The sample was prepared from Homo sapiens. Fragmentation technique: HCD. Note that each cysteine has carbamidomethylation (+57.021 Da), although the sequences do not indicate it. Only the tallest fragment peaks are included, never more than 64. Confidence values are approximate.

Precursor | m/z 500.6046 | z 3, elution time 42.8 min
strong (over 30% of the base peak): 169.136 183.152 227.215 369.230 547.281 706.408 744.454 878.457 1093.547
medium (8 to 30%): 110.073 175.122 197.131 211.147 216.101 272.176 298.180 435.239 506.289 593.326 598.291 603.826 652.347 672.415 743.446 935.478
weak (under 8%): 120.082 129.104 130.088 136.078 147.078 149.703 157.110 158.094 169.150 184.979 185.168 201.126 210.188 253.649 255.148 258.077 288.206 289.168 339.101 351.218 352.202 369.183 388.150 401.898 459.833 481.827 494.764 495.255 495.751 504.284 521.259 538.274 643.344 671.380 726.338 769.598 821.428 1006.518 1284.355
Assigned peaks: 175.122 is y1 +R, 272.176 is y2 +P, 369.230 is y3 +P, 506.289 is y4 +H, 253.649 is y4(2+), 593.326 is y5 +S, 706.408 is y6 +L, 821.428 is y7 +D, 878.457 is y8 +G, 1006.518 is y9 +Q, 1093.547 is y10 +S, 547.281 is y10(2+), 603.826 is y11(2+) +L, 652.347 is y12(2+) +P, 197.131 is b2 +PV, 157.110 is y1-H2O, 158.094 is y1-NH3, 255.148 is y2-NH3, 351.218 is y3-H2O, 352.202 is y3-NH3, 494.764 is y9-H2O(2+), 495.255 is y9-NH3(2+), 538.274 is y10-H2O(2+), 643.344 is y12-H2O(2+), 169.136 is a2, 183.152 is internal-PL-CO, 201.126 is internal-LS, 211.147 is internal-PL, 216.101 is internal-SQ, 298.180 is internal-PLS, 388.150 is internal-SQGD, 435.239 is internal-LSHP, 598.291 is internal-PLSQGD, 110.073 is immonium H
Possible peptides:
  PVPLSQGDLSHPPR [almost certain, 99%]
PTMs: none
Chemical formula: C66H106N20O20
Theoretical neutral mass: 1498.7892 Da
Cleavages seen: 12 of 13
Source protein: PHD finger protein 23 (PHF23, Q9BUL5)
Taxon: Homo sapiens
Neutral mass: 1498.792 Da